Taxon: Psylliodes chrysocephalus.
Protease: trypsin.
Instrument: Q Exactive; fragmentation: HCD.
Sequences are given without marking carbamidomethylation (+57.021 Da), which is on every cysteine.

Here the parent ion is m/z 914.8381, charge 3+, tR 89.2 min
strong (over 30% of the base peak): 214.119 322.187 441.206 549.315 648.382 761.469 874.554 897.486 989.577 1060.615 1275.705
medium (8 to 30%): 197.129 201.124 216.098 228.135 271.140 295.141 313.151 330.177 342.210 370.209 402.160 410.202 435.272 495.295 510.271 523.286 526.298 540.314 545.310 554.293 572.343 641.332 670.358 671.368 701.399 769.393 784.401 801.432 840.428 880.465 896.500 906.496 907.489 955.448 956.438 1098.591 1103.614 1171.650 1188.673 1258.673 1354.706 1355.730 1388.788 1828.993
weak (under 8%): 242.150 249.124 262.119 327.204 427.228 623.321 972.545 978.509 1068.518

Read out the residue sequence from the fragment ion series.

The neutral mass of the precursor (m/z 914.8381, 3+) is 2741.492 Da.

y series, read from the C-terminus, beginning at water plus a proton (19.018):
y2 322.187: +303.169 = perhaps F + R (order unknown)
y3 435.272: +113.085 = L/I
y4 549.315: +114.043 = N
y5 648.382: +99.067 = V
y6 761.469: +113.087 = L/I
y7 874.554: +113.085 = L/I
y8 989.577: +115.023 = D
y9 1060.615: +71.038 = A
y10 1188.673: +128.058 = Q
y11 1275.705: +87.032 = S
y12 1388.788: +113.083 = L/I
y ion 1828.993: +440.205 = a gap, not read here
Intact peptide (MH+) less the final y ion: 913.51 = a gap, not read here

b ladder as read from the N-terminus, with a proton (1.007) as the base:
b2 214.119: +213.112 = perhaps G + R, or N + V (order unknown)
b3 271.140: +57.021 = G
b4 370.209: +99.069 = V
b5 427.228: +57.019 = G
b6 540.314: +113.086 = L/I
b8 801.432: +261.118 = perhaps F + N (order unknown)
b ion 1098.591: +297.159 = a gap, not read here
b ion 1354.706: +256.115 = a gap consistent with Q + Q

The complement of y 1828.993 lies 113.08 from b 801.432: L/I
The complement of y 1828.993 lies 184.08 from b 1098.591: perhaps P + S (order unknown)

These steps get as far as {213.112}GVGL{261.118}L{184.08}{256.115}LSQADLLVNL{303.169}, leaving the gaps open. Each L may be isoleucine.

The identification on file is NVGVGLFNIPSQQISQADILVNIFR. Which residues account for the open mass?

The gap of 213.112 is NV, calculated 213.111.
The gap of 261.118 is FN, calculated 261.111.
The gap of 184.08 is PS, calculated 184.085.
The gap of 256.115 is QQ, calculated 256.117.
The gap of 303.169 is FR, calculated 303.170.
Whole peptide: calculated 2741.486 Da, measured 2741.492.

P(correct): 0.99
Labelled peaks:
1275.705: y11
989.577: y8
1060.615: y9
761.469: y6
648.382: y5
441.206: PSQQ internal
549.315: y4
897.486: b9-NH3
214.119: b2
874.554: y7
322.187: y2
554.293: PSQQI internal
1188.673: y10
271.140: b3
1388.788: y12
216.098: SQ internal
370.209: b4
540.314: b6
523.286: b6-NH3
313.151: PSQ internal
801.432: b8
402.160: SQAD internal
784.401: b8-NH3
1354.706: b13
435.272: y3
670.358: b7-NH3
295.141: PSQ-H2O internal
228.135: NI internal
495.295: y8^2+
1171.650: y10-NH3
1828.993: y16
1098.591: b11
201.124: IS internal
1258.673: y11-NH3
896.500: b9-H2O
410.202: b5-NH3
327.204: LVN internal
262.119: FN internal
427.228: b5
242.150: QI internal
972.545: y8-NH3